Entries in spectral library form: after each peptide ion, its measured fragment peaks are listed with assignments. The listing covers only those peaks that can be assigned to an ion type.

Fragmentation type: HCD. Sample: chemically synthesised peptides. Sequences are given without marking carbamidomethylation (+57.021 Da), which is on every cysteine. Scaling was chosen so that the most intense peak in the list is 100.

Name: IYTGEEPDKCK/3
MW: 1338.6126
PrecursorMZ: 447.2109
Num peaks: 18
136.076 8 Imm-Y
249.159 25 a2
277.154 11 b2
288.119 1 internal-TGE
324.160 2 y5^2
379.678 1 y6-H2O^2
388.684 1 y6^2
417.160 2 internal-TGEE
435.241 2 y3
441.207 22 prec-H2O^3
481.716 9 y8^2
523.232 3 y9-H2O^2
532.239 100 y9^2
604.766 14 y10-H2O^2
613.771 48 y10^2
647.318 5 y5
776.364 2 y6
962.423 1 y8
Confidence in the match: confident, 99%

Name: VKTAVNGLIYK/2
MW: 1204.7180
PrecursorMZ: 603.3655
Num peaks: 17
129.102 73 y1-H2O
136.075 4 Imm-Y
147.113 10 y1
173.091 3 internal-TA
228.170 38 b2
310.175 9 y2
329.217 8 b3
545.317 3 y10-NH3^2
553.831 27 y10^2
594.363 57 prec-H2O^2
707.407 9 y6
806.478 13 y7
868.566 3 a9
877.514 23 y8
896.559 8 b9
960.552 10 y9-H2O
978.561 100 y9
Confidence in the match: confident, 99%